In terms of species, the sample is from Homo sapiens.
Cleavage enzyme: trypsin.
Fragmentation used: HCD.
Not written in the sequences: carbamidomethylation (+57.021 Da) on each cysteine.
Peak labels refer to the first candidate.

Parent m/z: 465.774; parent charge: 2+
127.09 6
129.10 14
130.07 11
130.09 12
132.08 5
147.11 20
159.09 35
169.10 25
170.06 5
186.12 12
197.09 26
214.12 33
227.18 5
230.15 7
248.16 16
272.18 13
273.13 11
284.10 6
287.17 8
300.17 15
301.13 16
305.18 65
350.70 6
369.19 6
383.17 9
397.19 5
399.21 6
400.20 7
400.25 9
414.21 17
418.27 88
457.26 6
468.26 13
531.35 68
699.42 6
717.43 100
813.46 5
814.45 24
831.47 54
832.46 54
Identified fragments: 147.11 [y(1)], 248.16 [y(2)], 305.18 [y(3)], 418.27 [y(4)], 531.35 [y(5)], 717.43 [y(6)], 831.47 [y(7)], 214.12 [b(2)], 400.20 [b(3)], 129.10 [y(1)-18], 130.09 [y(1)-17], 230.15 [y(2)-18], 287.17 [y(3)-18], 400.25 [y(4)-18], 699.42 [y(6)-18], 350.70 [y(6)-17^2+], 813.46 [y(7)-18], 814.45 [y(7)-17], 197.09 [b(2)-17], 383.17 [b(3)-17], 186.12 [a(2)], 457.26 [parent-17^2+], 227.18 [int LL], 272.18 [int WL-28], 273.13 [int NW-28], 300.17 [int WL], 301.13 [int NW], 414.21 [int NWL], 159.09 [imm. W]
ID: VNWLLGTK
Reliability: very high, 99%
Lower-ranked matches: n/a
Formula: C44H71N11O11
Calculated mass: 929.5335 Da
Share of listed intensity explained: 83%
Backbone bonds with an ion: 7 of 7
Protein: WD repeat-containing protein 53 (WDR53, Q7Z5U6)
Stretches of unproven order: none